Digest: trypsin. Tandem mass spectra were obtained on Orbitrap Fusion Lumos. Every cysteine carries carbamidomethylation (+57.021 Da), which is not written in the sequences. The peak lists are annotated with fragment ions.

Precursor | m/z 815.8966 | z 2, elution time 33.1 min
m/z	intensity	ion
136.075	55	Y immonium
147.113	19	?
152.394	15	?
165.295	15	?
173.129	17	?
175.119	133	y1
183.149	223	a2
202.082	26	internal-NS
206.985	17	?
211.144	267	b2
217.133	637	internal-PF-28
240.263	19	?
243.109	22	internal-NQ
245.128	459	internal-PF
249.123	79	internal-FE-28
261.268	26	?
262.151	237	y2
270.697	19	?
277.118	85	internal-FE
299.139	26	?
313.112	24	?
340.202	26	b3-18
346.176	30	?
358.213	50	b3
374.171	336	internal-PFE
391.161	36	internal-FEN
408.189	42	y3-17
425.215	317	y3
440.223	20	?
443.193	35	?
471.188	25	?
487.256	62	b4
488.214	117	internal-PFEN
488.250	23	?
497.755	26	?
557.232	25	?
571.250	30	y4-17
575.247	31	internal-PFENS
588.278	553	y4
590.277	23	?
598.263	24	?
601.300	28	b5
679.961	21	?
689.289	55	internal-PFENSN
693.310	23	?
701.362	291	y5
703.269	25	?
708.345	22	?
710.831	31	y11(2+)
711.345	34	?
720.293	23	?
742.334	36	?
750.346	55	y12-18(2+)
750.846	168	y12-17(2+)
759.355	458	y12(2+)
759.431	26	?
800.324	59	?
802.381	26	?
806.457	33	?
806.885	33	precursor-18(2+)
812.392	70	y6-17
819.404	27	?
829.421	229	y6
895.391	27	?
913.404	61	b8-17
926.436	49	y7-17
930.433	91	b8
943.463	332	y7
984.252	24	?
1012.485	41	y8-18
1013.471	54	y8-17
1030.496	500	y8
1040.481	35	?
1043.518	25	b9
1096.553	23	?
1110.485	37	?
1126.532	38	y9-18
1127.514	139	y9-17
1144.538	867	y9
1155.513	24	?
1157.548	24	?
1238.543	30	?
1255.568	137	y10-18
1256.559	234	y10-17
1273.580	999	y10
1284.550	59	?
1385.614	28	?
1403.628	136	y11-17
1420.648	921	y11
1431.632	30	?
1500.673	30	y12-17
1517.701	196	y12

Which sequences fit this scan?
1) IPFENSNQIYYSR: high, 99%

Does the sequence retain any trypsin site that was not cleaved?
No missed cleavages.